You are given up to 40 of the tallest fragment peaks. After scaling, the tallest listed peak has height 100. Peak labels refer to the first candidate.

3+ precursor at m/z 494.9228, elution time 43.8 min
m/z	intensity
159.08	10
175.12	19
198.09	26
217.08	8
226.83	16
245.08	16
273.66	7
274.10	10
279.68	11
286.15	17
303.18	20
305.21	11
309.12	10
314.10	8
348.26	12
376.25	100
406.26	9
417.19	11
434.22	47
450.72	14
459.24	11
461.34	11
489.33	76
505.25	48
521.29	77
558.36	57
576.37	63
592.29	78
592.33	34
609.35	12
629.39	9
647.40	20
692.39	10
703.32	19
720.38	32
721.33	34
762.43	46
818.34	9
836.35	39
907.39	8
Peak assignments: 175.12 y_1 +R, 303.18 y_2 +Q, 434.22 y_3 +M, 505.25 y_4 +A, 592.29 y_5 +S, 721.33 y_6 +E, 836.35 y_7 +D, 907.39 y_8 +A, 376.25 b_1 +(+304.21)-A, 489.33 b_2 +I, 576.37 b_3 +S, 647.40 b_4 +A, 762.43 b_5 +D, 286.15 y_2-17, 417.19 y_3-17, 703.32 y_6-18, 818.34 y_7-18, 558.36 b_3-18, 629.39 b_4-18, 348.26 a_1, 461.34 a_2, 159.08 internal SA, 217.08 internal ES, 245.08 internal DE, 274.10 internal SAD, 305.21 tag ion
ID: (+304.21)-AISADESAMQR
Estimated confidence: confident, 99%
PTMs: a TMTpro tag on the N-terminus | Elemental formula: C54[13C]7H104N16[15N]2O22S | Calculated monoisotopic mass: 1481.7469 Da | Mass error: -0.2 ppm | Explained intensity: 74% | Bonds covered: 10 of 10 | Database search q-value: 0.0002 | Source protein: Serine protein kinase (prkA, Q6MR70) | Species: Bdellovibrio bacteriovorus | Precursor neutral mass: 1481.747 Da | Stretches of unproven order: none

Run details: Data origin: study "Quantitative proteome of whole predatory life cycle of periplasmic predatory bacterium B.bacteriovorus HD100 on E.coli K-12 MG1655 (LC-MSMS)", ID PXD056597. This one is from Bdellovibrio bacteriovorus HD100. Proteolysis: trypsin. The instrument in this experiment was Orbitrap Fusion Lumos.